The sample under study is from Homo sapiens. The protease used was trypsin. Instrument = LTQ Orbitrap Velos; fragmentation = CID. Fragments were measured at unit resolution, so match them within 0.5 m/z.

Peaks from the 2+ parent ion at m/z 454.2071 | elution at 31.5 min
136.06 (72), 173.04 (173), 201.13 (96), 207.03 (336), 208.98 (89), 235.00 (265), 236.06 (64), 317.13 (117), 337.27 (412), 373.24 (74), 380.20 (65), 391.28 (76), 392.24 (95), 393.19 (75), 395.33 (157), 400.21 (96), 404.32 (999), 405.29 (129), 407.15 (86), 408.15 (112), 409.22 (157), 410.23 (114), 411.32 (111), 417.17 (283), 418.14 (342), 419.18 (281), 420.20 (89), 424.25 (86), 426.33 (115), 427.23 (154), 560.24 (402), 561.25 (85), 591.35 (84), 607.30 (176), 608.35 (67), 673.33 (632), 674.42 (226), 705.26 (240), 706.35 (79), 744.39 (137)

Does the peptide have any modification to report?
Yes, it bears phosphorylation on Y4.

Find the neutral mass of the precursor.
906.400 Da. Working: subtract the proton mass 1.00728 from the m/z, then multiply by 2.

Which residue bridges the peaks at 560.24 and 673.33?
The difference is 113.09, which corresponds to leucine or isoleucine (L/I), residue mass 113.08.

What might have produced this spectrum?
YALY(ph)AAR
P(correct): 98%
Close rivals: none close

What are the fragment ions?
a2 (207.03) | b2 (235.00) | y3 (317.13) | y5^2 (337.27) | y4 (560.24) | y4 M+1 (561.25) | b4 (591.35) | y5 (673.33) | y5 M+1 (674.42) | y6 (744.39)

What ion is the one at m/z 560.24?
At m/z 560.24: y4, corresponding to the last 4 residues (YAAR), charge 1+.